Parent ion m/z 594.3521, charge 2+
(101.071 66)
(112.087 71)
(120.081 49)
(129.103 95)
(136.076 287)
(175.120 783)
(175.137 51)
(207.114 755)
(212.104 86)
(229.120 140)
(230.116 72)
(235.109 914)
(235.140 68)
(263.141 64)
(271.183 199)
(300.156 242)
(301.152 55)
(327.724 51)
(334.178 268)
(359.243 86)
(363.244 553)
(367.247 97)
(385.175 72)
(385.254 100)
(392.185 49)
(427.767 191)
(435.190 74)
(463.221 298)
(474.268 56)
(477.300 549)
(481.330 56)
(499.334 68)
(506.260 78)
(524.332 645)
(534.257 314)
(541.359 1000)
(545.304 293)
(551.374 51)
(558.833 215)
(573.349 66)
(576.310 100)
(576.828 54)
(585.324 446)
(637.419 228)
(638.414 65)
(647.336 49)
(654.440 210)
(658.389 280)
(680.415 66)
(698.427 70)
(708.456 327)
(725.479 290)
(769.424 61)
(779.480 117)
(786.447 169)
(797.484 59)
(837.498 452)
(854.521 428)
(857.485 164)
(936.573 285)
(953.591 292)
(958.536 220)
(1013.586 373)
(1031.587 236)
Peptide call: AYVEAIPLRR, 0.99
Formula: C54H90N16O14
Calculated monoisotopic mass: 1186.6822 Da
Explained intensity: 75%
Backbone bonds with an ion: 8 of 9
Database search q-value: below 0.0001
Protein match: 3-oxoacyl-[acyl-carrier-protein] reductase (fabG, Q72CS7)
Protein's organism: Nitratidesulfovibrio vulgaris
Interpreted peaks: y1 at 175.120, y4 at 541.359, y5 at 654.440, y5^2 at 327.724, y6 at 725.479, y6^2 at 363.244, y7 at 854.521, y7^2 at 427.767, y8 at 953.591, y8^2 at 477.300, y9^2 at 558.833, b2 at 235.109, b3 at 334.178, b4 at 463.221, b5 at 534.257, b6 at 647.336, b8 at 857.485, b9 at 1013.586, y4-17 at 524.332, y5-17 at 637.419, y6-17 at 708.456, y7-17 at 837.498, y8-17 at 936.573, a2 at 207.114, a5 at 506.260, internal VE at 229.120, internal YV at 263.141, internal VEA at 300.156, internal PLR at 367.247, internal YVE at 392.185, immonium R-17 at 112.087, immonium Y at 136.076
Probably co-isolated: QTTAQIADAIR [z=2] - b2 at 230.116, y3 at 359.243, y4 at 474.268, y5 at 545.304, y6 at 658.389, y7 at 786.447, y9 at 958.536

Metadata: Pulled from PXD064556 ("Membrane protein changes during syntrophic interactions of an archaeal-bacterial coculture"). The study covers Nitratidesulfovibrio vulgaris str. Hildenborough and Methanococcus maripaludis S2. Digestion enzyme: trypsin. Instrument: Orbitrap Exploris 480; fragmentation: HCD.